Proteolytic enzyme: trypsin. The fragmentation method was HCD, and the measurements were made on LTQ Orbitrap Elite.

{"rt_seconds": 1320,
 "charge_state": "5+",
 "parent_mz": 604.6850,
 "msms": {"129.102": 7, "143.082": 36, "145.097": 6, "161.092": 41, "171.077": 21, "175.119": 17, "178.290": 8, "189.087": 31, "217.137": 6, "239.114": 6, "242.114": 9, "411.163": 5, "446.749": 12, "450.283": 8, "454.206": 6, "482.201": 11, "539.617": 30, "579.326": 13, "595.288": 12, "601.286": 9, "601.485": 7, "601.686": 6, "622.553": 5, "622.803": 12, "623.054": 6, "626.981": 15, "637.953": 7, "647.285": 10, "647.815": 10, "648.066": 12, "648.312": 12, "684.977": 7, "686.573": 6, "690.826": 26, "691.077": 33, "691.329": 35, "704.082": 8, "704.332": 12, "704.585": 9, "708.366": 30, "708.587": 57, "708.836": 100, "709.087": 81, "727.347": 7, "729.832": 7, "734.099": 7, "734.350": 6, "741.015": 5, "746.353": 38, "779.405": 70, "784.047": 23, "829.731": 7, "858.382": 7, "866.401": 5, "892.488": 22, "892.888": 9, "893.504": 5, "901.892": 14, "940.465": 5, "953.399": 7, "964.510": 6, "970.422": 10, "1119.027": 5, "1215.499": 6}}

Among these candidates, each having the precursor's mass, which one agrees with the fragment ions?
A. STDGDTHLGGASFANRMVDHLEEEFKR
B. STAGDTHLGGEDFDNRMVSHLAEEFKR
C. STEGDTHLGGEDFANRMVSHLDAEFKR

B, peptide STAGDTHLGGEDFDNRMVSHLAEEFKR. Match counts for b and y ions: 5 for A, 15 for B and 4 for C.

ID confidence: 0.99
Ion assignments: 175.119 -> y1 +R | 450.283 -> y3 +FK | 579.326 -> y4 +E | 708.366 -> y5 +E | 779.405 -> y6 +A | 892.488 -> y7 +L | 446.749 -> y7^2 | 539.617 -> y13^3 | 626.981 -> y15^3 +FD | 727.347 -> y18^3 +GED | 1119.027 -> y19^2 +G | 746.353 -> y19^3 | 784.047 -> y20^3 +L | 829.731 -> y21^3 +H | 189.087 -> b2 +ST | 171.077 -> b2-H2O | 242.114 -> b3-H2O | 161.092 -> a2 | 601.286 -> precursor-NH3^5 | 239.114 -> TH internal | 411.163 -> GDTH internal | 601.485 -> precursor-NH3^5 M+1 | 601.686 -> precursor-NH3^5 M+2